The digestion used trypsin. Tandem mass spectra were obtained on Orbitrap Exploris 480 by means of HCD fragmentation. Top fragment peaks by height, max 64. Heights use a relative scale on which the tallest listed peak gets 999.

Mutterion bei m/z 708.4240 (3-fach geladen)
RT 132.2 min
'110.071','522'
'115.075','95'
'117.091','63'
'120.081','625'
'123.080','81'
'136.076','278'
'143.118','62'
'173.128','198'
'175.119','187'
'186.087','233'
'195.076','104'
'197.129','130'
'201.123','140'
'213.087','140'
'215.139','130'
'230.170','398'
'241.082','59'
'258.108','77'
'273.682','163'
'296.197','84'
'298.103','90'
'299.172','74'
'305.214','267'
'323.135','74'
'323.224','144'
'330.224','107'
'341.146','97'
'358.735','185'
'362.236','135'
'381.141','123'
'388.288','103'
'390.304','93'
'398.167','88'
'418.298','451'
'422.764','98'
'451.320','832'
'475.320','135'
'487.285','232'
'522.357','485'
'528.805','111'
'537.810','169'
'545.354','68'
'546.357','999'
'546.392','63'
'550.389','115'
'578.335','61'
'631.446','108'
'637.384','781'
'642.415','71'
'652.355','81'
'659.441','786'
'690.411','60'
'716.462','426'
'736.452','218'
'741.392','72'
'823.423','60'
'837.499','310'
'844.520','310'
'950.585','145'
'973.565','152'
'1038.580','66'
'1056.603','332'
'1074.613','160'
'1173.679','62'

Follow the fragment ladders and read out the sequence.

The precursor ion at m/z 708.4240 carries charge 3+, so its neutral mass is 2122.250 Da.

y ladder from the C-terminus, baseline water + proton = 19.018:
y1 451.320: +432.302 = K(+304.21)
y2 522.357: +71.037 = A
y3 637.384: +115.027 = D
y4 736.452: +99.068 = V
y5 837.499: +101.047 = T
y6 950.585: +113.086 = L/I
Last y ion to MH+: 1172.67 = an unassigned stretch

b ions read from the N-terminal end; the starting point is a proton (1.007):
b1 418.298: +417.291 = L/I with the terminal +304.21
b2 546.357: +128.059 = Q
b3 659.441: +113.084 = L/I
b4 716.462: +57.021 = G
b5 844.520: +128.058 = Q
b6 973.565: +129.045 = E
b7 1074.613: +101.048 = T
b8 1173.679: +99.066 = V

Peptide: [TMTpro]-IQIGQETVITVDAK[TMTpro] | calculated mass: 2122.249 Da. These steps cannot tell L from I.

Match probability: 99%
Explained peaks: 173.128 internal TV-CO, 186.087 internal GQ, 197.129 internal IT-H2O, 201.123 internal TV, 215.139 internal IT, 258.108 internal QE, 299.172 internal QIG, 305.214 intact tag, 390.304 a1, 418.298 b1, 451.320 y1, 522.357 y2, 546.357 b2, 631.446 a3, 637.384 y3, 642.415 b3-NH3, 659.441 b3, 716.462 b4, 736.452 y4, 837.499 y5, 844.520 b5, 950.585 y6, 973.565 b6, 1056.603 b7-H2O, 1074.613 b7, 1173.679 b8